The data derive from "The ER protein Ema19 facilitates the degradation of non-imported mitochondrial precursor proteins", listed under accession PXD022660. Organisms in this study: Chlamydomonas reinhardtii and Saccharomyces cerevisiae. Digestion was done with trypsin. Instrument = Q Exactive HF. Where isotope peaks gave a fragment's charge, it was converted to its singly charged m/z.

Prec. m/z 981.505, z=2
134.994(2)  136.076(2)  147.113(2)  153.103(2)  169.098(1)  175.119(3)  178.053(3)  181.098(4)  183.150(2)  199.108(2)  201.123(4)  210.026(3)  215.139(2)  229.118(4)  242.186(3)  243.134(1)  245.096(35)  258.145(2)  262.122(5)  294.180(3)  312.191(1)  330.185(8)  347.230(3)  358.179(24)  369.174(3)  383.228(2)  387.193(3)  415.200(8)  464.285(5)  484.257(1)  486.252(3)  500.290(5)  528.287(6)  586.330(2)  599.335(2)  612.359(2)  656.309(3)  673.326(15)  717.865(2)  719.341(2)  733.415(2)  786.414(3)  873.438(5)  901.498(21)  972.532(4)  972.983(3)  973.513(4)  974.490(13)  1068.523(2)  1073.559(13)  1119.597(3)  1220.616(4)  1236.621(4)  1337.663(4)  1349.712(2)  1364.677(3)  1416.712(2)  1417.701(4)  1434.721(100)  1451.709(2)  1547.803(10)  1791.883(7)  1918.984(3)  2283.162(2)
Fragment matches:
175.119	y1
673.326	y6
786.414	y7
873.438	y8
974.490	y9
1073.559	y10
1236.621	y11
1337.663	y12
1434.721	y13
717.865	y13^2
1547.803	y14
1791.883	y16
415.200	b4
528.287	b5
1416.712	y13-18
1417.701	y13-17
153.103	b2-18
464.285	b5-64
500.290	a5
972.983	precursor-17^2
181.098	internal PT-18
199.108	internal PT
201.123	internal VT
245.096	internal PM(ox)
294.180	internal IPT-18
312.191	internal IPT
358.179	internal LPM(ox)
719.341	internal PM(ox)IPTY
136.076	immonium Y
Possible sequences:
#1 GLPM(ox)IPTYVTSLPNGTER [firm, 98%]
PTMs: oxidation on M4 | Explained intensity: 72% | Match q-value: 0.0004 | From protein: Putative glucokinase-2 (EMI2, Q04409) | Location: 61-78 | Measured neutral mass: 1960.995 Da